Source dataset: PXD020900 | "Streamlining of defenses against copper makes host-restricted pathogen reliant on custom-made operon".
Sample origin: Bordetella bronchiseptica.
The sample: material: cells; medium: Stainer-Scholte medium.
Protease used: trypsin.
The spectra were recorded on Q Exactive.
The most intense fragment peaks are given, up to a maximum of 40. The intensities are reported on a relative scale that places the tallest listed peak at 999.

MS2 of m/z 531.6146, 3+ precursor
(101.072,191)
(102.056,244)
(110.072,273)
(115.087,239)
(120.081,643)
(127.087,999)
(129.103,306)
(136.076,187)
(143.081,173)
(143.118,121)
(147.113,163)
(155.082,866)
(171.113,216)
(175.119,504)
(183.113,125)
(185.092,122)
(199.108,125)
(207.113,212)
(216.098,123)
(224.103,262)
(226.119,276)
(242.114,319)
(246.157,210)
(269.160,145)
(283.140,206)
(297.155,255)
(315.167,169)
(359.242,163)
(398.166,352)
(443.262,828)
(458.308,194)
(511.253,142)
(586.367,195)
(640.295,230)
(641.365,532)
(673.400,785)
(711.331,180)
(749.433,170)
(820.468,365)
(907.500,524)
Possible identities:
1. AAPGQDLEAVPTPGAAK (90%)
Elemental formula: C69H113N19O24
Calculated monoisotopic mass: 1591.8206 Da
Neutral mass: 1591.822 Da
Order not shown by the fragments: P3-G4, Q5-V10, P11-T12, P13-A16
Assigned peaks: 101.07: Q immonium | 102.06: E immonium | 115.09: a2 | 129.10: y1-H2O | 143.08: b2 | 147.11: y1 | 269.16: a4 | 297.16: b4 | 443.26: y5 | 641.37: y7